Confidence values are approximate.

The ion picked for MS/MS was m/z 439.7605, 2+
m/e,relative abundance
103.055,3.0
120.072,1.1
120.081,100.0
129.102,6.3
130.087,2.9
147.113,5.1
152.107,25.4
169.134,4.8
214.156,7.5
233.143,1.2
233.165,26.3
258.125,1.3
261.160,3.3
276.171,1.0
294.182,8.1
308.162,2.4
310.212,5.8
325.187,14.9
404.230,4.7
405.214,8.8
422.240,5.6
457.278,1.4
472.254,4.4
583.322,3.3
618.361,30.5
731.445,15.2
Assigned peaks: y1 147.113; y3 457.278; b3 325.187; b4 422.240; b5 618.361; y1-H2O 129.102; y1-NH3 130.087; b3-NH3 308.162; b4-H2O 404.230; b4-NH3 405.214; a2 169.134
Assignment: VPQPK(cr)NK - 0.90
Theoretical neutral mass: 877.5022 Da; Precursor mass error: +4.9 ppm; Matched intensity: 30%

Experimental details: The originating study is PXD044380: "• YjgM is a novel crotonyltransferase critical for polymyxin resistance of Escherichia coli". Sample from Escherichia coli. Conditions of this sample: material: whole-cell protein; genotype: wild type; extract: crotonyl-lysine peptide enrichment. For digestion, trypsin was used. Acquired on Q Exactive with HCD.